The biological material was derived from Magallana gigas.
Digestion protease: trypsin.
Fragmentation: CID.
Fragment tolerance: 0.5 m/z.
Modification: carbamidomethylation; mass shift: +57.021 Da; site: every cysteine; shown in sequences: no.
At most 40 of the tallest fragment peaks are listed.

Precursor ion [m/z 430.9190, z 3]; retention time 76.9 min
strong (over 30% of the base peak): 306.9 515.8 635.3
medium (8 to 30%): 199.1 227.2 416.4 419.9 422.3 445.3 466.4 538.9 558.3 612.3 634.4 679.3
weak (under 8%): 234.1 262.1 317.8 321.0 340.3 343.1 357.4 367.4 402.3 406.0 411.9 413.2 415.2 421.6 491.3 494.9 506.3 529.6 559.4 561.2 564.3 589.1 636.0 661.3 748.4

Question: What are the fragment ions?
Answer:
| m/z | ion |
|---|---|
| 402.3 | y3 |
| 612.3 | y5 |
| 306.9 | y5^2 |
| 357.4 | y6^2 |
| 538.9 | y9^2 |
| 679.3 | b6 |
| 340.3 | b6^2 |
| 445.3 | b8^2 |
| 494.9 | b9^2 |
| 661.3 | b6-H2O |

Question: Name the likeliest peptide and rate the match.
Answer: TIYTVTPLVQR, 99%